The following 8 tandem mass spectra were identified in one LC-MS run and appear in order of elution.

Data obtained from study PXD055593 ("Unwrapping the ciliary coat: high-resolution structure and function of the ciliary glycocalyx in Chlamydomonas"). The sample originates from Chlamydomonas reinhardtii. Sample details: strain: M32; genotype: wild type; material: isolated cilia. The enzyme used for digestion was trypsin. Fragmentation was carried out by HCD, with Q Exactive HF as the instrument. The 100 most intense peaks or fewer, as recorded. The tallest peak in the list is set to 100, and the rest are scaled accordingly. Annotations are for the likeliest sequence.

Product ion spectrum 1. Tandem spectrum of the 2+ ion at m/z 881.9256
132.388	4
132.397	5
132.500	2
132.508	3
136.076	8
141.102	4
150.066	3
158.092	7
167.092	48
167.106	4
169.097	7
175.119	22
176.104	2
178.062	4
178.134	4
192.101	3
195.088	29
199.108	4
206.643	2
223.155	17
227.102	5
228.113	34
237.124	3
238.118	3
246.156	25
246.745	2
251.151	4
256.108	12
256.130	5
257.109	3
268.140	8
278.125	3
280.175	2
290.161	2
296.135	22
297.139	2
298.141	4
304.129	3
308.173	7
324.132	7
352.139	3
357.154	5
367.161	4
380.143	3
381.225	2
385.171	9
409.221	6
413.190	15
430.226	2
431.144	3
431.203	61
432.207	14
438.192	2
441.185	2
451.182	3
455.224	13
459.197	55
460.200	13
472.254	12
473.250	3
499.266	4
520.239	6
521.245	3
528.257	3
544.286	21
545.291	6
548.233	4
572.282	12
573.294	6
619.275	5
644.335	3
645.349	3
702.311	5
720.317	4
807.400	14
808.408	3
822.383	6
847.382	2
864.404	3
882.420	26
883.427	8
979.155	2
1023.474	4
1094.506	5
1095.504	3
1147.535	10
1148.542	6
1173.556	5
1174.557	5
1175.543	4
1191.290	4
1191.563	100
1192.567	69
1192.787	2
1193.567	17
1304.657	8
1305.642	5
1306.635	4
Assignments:
y1 175.119
y2 246.156
y4 472.254
y5 573.294
y6 644.335
y7 807.400
y9 1023.474
y10 1094.506
y11 1191.563
y12 1304.657
b4 459.197
b5 572.282
y1-NH3 158.092
y4-NH3 455.224
y11-H2O 1173.556
b3-H2O 304.129
b4-H2O 441.185
a2 237.124
a4 431.203
a5 544.286
internal-PAS-H2O 238.118
internal-PAS 256.130
internal-TGH-H2O 278.125
internal-TGH 296.135
internal-PEA 298.141
internal-GHI 308.173
internal-SEY 380.143
internal-PASE 385.171
internal-TGHI 409.221
internal-ASEY 451.182
internal-PASEY 548.233
internal-PASEYA 619.275
imm(Y) 136.076
internal-TGH iso1 297.139
a4 iso1 432.207
b4 iso1 460.200
a5 iso1 545.291
y7 iso1 808.408
y10 iso1 1095.504
y11-H2O iso1 1174.557
y11 iso1 1192.567
y11 iso2 1193.567
Candidate sequences:
1. YTGHIPASEYATPEAR | almost certain, 99%
Mods: none | Molecular formula: C78H115N21O26 | Calculated mass: 1761.8322 Da | Intensity explained: 62% | Bond coverage: 10 of 15 | Measured neutral mass: 1761.837 Da

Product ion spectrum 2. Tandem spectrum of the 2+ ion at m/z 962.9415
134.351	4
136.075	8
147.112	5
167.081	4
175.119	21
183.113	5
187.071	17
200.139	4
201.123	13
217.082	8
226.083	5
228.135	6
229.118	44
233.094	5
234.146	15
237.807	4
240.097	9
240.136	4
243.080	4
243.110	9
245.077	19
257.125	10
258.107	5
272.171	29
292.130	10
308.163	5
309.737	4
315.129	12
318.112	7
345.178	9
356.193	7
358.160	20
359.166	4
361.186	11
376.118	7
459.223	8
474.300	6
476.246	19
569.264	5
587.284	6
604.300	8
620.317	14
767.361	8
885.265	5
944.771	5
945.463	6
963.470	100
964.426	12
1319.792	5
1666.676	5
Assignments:
y1 147.112
y2 234.146
y4 476.246
y5 604.300
y6 767.361
b2 229.118
b3 358.160
y3-NH3 345.178
y4-NH3 459.223
y5-NH3 587.284
a2 201.123
internal-GEQ 315.129
internal-EMG 318.112
internal-QVQ 356.193
internal-DEM 376.118
imm(Y) 136.075
b3 iso1 359.166
Candidate sequences:
1. IDEMGEQVQQYQNQSK | highly likely, 90%
Mods: none | Molecular formula: C79H125N23O31S | Calculated mass: 1923.8633 Da | Intensity explained: 35% | Bond coverage: 7 of 15 | Measured neutral mass: 1923.868 Da

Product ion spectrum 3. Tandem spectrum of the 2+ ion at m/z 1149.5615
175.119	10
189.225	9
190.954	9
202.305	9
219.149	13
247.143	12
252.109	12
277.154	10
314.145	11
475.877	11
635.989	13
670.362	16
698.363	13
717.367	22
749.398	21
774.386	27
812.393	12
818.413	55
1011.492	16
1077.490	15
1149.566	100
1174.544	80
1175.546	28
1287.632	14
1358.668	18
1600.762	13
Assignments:
y1 175.119
y7 717.367
y8 818.413
y11 1077.490
y12 1174.544
y13 1287.632
y14 1358.668
y16 1600.762
b2 247.143
b6 698.363
b7 812.393
b9 1011.492
a2 219.149
a6 670.362
p^2+ 1149.566
internal-HN 252.109
internal-NQA 314.145
y12 iso1 1175.546
Candidate sequences:
1. FVSNLHNQAIPSGDTPGPGAYR | highly likely, 90%
Mods: none | Molecular formula: C101H152N30O32 | Calculated mass: 2297.1189 Da | Intensity explained: 81% | Bond coverage: 10 of 21 | Measured neutral mass: 2297.108 Da

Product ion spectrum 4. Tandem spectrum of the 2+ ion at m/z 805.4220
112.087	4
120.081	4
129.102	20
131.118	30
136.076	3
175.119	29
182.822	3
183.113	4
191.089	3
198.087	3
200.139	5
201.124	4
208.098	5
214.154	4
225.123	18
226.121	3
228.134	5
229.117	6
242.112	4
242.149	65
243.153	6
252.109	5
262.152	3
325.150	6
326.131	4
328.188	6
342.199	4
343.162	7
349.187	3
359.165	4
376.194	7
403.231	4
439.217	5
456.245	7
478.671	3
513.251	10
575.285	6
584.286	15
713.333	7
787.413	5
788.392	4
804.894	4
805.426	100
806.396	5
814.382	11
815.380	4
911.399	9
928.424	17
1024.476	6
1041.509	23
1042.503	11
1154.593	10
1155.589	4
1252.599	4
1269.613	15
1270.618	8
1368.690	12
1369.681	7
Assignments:
y1 175.119
y2 262.152
y3 376.194
y4 513.251
y5 584.286
y6 713.333
y7 814.382
y8 928.424
y9 1041.509
y10 1154.593
y11 1269.613
y12 1368.690
b2 242.149
b4 456.245
y3-NH3 359.165
y8-NH3 911.399
y9-NH3 1024.476
y11-NH3 1252.599
b2-NH3 225.123
b4-NH3 439.217
a2 214.154
internal-QV-CO 200.139
internal-DI-CO 201.124
internal-QV 228.134
internal-DI 229.117
internal-HN 252.109
internal-VDI 328.188
internal-QVD 343.162
imm(R-NH3) 112.087
b2 iso1 243.153
y7 iso1 815.380
y10 iso1 1155.589
y11 iso1 1270.618
Candidate sequences:
1. LQVDILNTEAHNSR | almost certain, 99%
Mods: none | Molecular formula: C67H112N22O24 | Calculated mass: 1608.8220 Da | Intensity explained: 58% | Bond coverage: 12 of 13 | Measured neutral mass: 1608.829 Da

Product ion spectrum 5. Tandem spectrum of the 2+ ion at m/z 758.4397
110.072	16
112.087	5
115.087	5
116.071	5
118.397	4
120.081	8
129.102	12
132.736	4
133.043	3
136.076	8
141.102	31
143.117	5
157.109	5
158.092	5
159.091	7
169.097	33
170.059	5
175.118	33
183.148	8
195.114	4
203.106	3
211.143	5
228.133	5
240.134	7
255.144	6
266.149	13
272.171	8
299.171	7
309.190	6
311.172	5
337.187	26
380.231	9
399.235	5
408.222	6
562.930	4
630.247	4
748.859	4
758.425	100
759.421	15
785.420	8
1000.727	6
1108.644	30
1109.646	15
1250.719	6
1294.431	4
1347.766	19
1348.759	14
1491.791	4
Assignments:
y1 175.118
y2 272.171
y8 785.420
y11 1108.644
y13 1250.719
y14 1347.766
b2 169.097
b3 266.149
b4 337.187
b5 408.222
y1-H2O 157.109
y1-NH3 158.092
y2-NH3 255.144
a2 141.102
a4 309.190
internal-PL-CO 183.148
internal-PP 195.114
internal-PL 211.143
internal-PAA 240.134
imm(R-NH3) 112.087
y11 iso1 1109.646
y14 iso1 1348.759
Candidate sequences:
1. APPAAPLLGSNAALPR | highly likely, 90%
Mods: none | Molecular formula: C68H114N20O19 | Calculated mass: 1514.8569 Da | Intensity explained: 53% | Bond coverage: 7 of 15 | Measured neutral mass: 1514.865 Da

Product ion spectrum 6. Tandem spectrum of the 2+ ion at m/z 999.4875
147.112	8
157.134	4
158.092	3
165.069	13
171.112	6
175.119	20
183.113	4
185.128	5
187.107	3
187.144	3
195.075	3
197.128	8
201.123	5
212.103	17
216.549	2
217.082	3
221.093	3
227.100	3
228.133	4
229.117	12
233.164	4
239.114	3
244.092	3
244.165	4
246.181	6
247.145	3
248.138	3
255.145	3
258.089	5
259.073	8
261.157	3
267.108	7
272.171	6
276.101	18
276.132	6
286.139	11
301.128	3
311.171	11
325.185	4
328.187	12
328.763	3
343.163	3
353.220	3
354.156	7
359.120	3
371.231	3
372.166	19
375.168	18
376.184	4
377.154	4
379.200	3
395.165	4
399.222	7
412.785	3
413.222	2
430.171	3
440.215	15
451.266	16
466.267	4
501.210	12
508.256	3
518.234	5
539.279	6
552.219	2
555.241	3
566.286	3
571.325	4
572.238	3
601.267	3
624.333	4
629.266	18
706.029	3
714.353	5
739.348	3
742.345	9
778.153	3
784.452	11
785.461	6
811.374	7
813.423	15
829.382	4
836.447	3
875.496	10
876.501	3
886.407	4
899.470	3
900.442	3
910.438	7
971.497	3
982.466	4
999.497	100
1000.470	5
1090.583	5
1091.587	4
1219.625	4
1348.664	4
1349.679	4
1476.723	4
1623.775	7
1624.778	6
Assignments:
y1 175.119
y3 451.266
y4 566.286
y7 875.496
y9 1090.583
y10 1219.625
y11 1348.664
y12 1476.723
y13 1623.775
b2 276.101
b3 375.168
y1-NH3 158.092
b2-CH4SO 212.103
b2-H2O 258.089
b2-NH3 259.073
b3-CH4SO 311.171
internal-QPV 325.185
internal-VID 328.187
y7 iso1 876.501
y9 iso1 1091.587
y11 iso1 1349.679
y13 iso1 1624.778
Candidate sequences:
1. M[Oxidation]QVFQEESQPVIDYLR | almost certain, 99%
Mods: oxidation on M1 | Molecular formula: C88H136N22O29S | Calculated mass: 1996.9564 Da | Intensity explained: 27% | Bond coverage: 10 of 15 | Measured neutral mass: 1996.960 Da

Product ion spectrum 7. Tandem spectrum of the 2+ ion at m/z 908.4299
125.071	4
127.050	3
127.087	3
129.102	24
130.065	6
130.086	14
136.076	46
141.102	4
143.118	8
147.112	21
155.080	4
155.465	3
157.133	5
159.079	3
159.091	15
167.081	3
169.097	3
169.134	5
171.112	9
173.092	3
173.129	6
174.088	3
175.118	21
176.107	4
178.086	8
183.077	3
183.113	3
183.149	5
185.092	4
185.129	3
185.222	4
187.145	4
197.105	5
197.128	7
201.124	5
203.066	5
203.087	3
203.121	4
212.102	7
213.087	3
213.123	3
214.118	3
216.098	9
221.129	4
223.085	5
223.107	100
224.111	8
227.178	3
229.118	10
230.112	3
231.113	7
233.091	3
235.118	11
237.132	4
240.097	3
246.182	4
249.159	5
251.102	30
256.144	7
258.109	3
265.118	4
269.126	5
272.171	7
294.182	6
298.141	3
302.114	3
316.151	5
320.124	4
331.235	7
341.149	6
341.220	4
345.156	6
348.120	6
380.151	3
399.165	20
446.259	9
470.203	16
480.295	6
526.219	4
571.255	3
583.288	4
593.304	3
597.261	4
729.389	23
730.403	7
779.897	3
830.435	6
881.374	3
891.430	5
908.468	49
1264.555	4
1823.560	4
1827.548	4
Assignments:
y1 147.112
y3 331.235
y4 446.259
y6 729.389
y7 830.435
b2 251.102
y1-H2O 129.102
y1-NH3 130.086
b2-H2O 233.091
a2 223.107
internal-LDS-H2O 298.141
internal-LDS 316.151
internal-PWD 399.165
internal-PWDA 470.203
internal-PWDAL 583.288
imm(Y) 136.076
imm(W) 159.091
a2 iso1 224.111
Candidate sequences:
1. SYLDSYEQTPWDALK | highly likely, 90%
Mods: none | Molecular formula: C83H118N18O28 | Calculated mass: 1814.8363 Da | Intensity explained: 46% | Bond coverage: 6 of 14 | Measured neutral mass: 1814.845 Da

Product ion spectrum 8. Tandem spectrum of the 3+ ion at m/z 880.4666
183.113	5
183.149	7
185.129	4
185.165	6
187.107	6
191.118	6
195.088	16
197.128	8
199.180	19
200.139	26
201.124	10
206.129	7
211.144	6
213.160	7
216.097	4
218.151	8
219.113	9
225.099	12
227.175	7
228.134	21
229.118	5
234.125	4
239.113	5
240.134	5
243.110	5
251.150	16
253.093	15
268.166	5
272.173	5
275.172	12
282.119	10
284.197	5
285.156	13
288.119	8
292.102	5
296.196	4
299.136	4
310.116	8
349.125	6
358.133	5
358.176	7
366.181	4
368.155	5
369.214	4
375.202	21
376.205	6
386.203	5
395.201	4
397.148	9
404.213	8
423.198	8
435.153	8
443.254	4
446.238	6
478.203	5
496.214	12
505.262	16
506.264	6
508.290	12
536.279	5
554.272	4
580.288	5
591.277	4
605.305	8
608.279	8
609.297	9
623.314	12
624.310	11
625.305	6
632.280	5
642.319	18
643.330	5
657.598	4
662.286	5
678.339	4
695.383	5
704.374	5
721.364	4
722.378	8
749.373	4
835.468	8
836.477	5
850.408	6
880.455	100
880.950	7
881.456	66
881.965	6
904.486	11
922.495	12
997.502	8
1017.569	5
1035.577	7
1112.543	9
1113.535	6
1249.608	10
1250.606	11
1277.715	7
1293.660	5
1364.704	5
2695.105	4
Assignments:
y2 218.151
y3 275.172
y4 404.213
y5 505.262
y6 642.319
y9 997.502
y10 1112.543
y11 1249.608
y11^2+ 625.305
b2 227.175
b5 536.279
b6 623.314
b7 722.378
b8 835.468
b9 922.495
b10 1035.577
b12 1277.715
y2-H2O 200.139
y2-NH3 201.124
y4-H2O 386.203
b6-H2O 605.305
b7-H2O 704.374
b9-H2O 904.486
b10-H2O 1017.569
a2 199.180
a5 508.290
internal-GHS 282.119
internal-TEG 288.119
internal-DGH 310.116
internal-DNQ 358.133
internal-HTE 368.155
internal-DGHS 397.148
internal-LDGH 423.198
internal-SLLE 443.254
y5 iso1 506.264
b8 iso1 836.477
y11 iso1 1250.606
Candidate sequences:
1. LLDGHSVISLLELHDNQIHTEGAK | almost certain, 99%
Mods: none | Molecular formula: C115H187N33O38 | Calculated mass: 2638.3715 Da | Intensity explained: 37% | Bond coverage: 16 of 23 | Measured neutral mass: 2638.378 Da